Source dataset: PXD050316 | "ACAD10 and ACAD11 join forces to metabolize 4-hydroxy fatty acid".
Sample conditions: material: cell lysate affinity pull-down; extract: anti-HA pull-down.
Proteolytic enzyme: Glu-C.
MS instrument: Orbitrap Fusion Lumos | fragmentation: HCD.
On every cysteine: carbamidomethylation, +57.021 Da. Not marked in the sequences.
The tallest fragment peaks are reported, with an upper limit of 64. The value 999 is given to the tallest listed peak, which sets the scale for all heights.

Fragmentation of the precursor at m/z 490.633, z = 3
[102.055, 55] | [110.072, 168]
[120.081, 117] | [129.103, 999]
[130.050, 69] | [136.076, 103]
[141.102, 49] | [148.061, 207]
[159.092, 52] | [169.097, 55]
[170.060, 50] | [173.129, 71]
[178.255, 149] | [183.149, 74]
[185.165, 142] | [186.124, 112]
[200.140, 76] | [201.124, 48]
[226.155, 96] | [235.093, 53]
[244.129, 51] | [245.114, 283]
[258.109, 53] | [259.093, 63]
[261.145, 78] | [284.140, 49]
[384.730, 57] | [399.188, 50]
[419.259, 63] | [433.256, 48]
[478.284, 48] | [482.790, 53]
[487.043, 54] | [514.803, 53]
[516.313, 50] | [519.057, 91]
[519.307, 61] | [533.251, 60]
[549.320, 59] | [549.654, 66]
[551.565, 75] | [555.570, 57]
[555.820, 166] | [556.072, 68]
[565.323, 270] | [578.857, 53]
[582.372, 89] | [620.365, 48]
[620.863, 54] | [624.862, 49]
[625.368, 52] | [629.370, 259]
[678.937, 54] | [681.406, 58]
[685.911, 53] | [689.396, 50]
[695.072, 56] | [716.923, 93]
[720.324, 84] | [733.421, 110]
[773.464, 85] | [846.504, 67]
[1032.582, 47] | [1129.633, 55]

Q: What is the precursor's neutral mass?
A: 1468.877 Da, which is the difference m/z − 1.00728 multiplied by 3.

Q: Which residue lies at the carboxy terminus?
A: That is glutamate (E).

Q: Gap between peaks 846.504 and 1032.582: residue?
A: Between the peaks lies a gap of 186.078, matching tryptophan (W), for which the residue mass is 186.079.

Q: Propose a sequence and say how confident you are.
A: VIKPWITKRVTE
ID confidence: 0.99

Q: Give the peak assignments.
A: 565.323 y9++, 629.370 y10++, 148.061 y1, 185.165 a2, 733.421 y6, 130.050 y1-H2O, 846.504 y7, 102.055 immonium E, 1129.633 y9, 620.863 y10-NH3++, 685.911 y11++, 159.092 immonium W, 244.129 y4-NH3++, 620.365 y10-H2O++, 1032.582 y8